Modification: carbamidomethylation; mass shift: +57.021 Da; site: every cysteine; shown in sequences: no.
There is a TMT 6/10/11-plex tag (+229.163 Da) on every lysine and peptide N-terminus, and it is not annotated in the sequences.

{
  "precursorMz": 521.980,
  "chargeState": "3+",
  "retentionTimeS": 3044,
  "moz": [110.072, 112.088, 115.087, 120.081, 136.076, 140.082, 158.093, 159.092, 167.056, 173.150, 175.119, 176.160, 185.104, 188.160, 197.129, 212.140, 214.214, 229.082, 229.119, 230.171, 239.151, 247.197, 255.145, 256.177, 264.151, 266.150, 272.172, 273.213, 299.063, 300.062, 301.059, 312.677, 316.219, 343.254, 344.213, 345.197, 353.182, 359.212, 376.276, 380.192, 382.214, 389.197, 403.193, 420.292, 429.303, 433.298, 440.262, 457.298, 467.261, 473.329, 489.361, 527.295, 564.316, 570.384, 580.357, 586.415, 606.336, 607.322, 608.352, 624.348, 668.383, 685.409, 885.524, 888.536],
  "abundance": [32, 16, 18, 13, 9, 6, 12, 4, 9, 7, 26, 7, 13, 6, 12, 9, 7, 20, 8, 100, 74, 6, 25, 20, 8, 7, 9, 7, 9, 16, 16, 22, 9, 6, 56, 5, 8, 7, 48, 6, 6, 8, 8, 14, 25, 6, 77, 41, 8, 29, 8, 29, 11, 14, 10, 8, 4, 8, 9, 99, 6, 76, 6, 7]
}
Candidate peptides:
* NILDVRPPASPR: 0.99
Elemental formula: C66[13C]4H119N20[15N]O19
Calculated monoisotopic mass: 1562.9096 Da
Matched intensity: 58%
Backbone bonds with an ion: 8 of 11
Source protein: Coronin-6 (Coro6, Q920M5)
Neutral mass: 1562.918 Da
Residues whose order the peaks leave open: V5-R6, P8-S10
Peak identities: 230.171 [tag ion]; 624.348 [y6+]; 440.262 [y8++]; 685.409 [b4+]; 344.213 [b1+]; 457.298 [b2+]; 527.295 [y5+]; 175.119 [y1+]; 429.303 [a2+]; 255.145 [y2-NH3+]; 312.677 [y6++]; 256.177 [internal VR]; 112.088 [Imm-R-NH3]; 570.384 [b3+]; 158.093 [y1-NH3+]; 272.172 [y2+]; 316.219 [a1+]; 353.182 [internal PPAS]; 607.322 [y6-NH3+]; 229.119 [internal LD]; 264.151 [y5++]; 266.150 [internal PPA]; 668.383 [b4-NH3+]; 382.214 [y7-NH3++]; 606.336 [y6-H2O+]

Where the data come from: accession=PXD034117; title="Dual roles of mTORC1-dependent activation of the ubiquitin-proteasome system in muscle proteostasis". This sample is of Mus musculus origin. Recorded for this sample: material: skeletal muscle. For digestion, trypsin was used. Acquisition was done on Q Exactive HF.